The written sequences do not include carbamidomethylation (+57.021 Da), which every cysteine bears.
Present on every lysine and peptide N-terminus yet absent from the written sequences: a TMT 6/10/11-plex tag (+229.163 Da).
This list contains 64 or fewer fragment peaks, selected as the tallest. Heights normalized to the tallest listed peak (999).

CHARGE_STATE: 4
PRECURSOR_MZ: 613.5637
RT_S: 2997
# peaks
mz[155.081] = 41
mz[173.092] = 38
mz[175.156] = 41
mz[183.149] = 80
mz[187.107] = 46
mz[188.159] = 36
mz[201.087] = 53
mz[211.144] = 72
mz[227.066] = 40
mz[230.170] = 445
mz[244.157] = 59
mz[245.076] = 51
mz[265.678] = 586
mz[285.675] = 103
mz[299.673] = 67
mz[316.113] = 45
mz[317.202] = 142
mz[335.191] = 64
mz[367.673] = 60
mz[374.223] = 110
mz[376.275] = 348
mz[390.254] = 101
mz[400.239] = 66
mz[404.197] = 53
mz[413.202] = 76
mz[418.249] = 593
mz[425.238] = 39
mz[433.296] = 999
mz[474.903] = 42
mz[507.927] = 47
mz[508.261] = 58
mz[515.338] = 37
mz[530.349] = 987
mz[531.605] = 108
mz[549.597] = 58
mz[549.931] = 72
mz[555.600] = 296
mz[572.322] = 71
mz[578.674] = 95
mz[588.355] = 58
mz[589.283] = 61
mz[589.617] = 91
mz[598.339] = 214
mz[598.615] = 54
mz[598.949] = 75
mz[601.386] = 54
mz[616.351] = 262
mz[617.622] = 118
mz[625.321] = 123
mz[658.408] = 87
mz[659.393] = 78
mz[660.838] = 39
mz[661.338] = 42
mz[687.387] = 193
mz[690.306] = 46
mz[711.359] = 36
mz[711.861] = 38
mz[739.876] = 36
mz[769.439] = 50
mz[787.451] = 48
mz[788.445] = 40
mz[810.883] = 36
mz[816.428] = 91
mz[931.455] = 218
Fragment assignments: 433.296 -> y2 | 530.349 -> y3 | 418.249 -> b2 | 265.678 -> y3²⁺ | 230.170 -> intact tag | 376.275 -> y1 | 616.351 -> b4 | 931.455 -> b7 | 598.339 -> b4-H2O | 687.387 -> b5 | 317.202 -> b1 | 625.321 -> y10²⁺ | 390.254 -> a2 | 816.428 -> b6 | 658.408 -> y5 | 183.149 -> internal PL-CO | 659.393 -> a5 | 413.202 -> y6²⁺ | 211.144 -> internal PL | 400.239 -> b2-H2O | 588.355 -> a4 | 601.386 -> y4 | 404.197 -> y6-H2O²⁺ | 201.087 -> internal AE | 245.076 -> internal ED | 316.113 -> internal AED | 661.338 -> y11²⁺ iso1 | 155.081 -> internal PG | 227.066 -> internal ED-H2O | 660.838 -> y11²⁺ | 425.238 -> internal PLVD | 711.861 -> y12²⁺ iso1 | 173.092 -> internal TA | 711.359 -> y12²⁺
Best hit: STPTAEDVTAPLVDEGAPGK plus a calcium ion in place of two protons (+37.947 Da), site not determined
Conf.: probable, 90%
Also possible: n/a
Protein match: Microtubule-associated protein tau (MAPT, P10636)
Neutral mass: 2450.226 Da

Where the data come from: This one is from Homo sapiens. Recorded for this sample: treatment: in vitro phosphorylation by ZAP70. The protein sample was treated with trypsin for digestion.